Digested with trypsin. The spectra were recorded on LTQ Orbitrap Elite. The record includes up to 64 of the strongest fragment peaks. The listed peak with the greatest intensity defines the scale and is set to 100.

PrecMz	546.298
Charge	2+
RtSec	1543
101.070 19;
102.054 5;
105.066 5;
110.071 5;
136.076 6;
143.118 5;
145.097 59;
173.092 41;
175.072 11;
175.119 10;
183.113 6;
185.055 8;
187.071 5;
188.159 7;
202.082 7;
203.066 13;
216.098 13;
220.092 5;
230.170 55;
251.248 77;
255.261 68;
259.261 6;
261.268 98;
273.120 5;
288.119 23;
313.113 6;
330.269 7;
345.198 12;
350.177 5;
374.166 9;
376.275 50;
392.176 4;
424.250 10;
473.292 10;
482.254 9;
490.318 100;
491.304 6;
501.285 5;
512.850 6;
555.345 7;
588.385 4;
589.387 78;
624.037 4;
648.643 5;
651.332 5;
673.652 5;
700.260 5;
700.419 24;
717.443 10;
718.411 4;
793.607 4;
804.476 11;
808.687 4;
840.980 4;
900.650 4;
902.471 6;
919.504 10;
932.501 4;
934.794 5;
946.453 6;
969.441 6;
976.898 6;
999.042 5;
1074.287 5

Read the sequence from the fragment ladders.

The precursor at m/z 546.298 with charge 2+ has a neutral mass of 1090.581 Da.

Here is the y series, read from the C-terminus and starting from water plus a proton (19.018):
y1 376.275: +357.257 = K(+229.16)
y2 490.318: +114.043 = N
y3 589.387: +99.069 = V
y4 717.443: +128.056 = Q
y5 804.476: +87.033 = S
y6 919.504: +115.028 = D
From the last y ion to the intact peptide (MH+): 172.08 = tentatively A + T, order unknown

Starting from a proton (1.007), the b series reads from the N-terminus:
b2 173.092: +172.085 = tentatively A + T, order unknown
b3 288.119: +115.027 = D

Sequence with mass gaps: {172.085}DSQVNK(tmt).

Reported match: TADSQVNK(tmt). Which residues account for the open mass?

- TA: calculated 172.085, observed 172.085
Peptide mass: 1090.582 Da (calculated).

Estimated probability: 99%
Fragment matches:
mz,ion
101.070,Imm-Q
145.097,a2+
173.092,b2+
175.072,int. DS-CO
185.055,int. DS-H2O
187.071,int. AD
203.066,int. DS
216.098,int. SQ
230.170,tag ion
288.119,b3+
376.275,y1+
473.292,y2-NH3+
490.318,y2+
589.387,y3+
700.419,y4-NH3+
717.443,y4+
804.476,y5+
902.471,y6-NH3+
919.504,y6+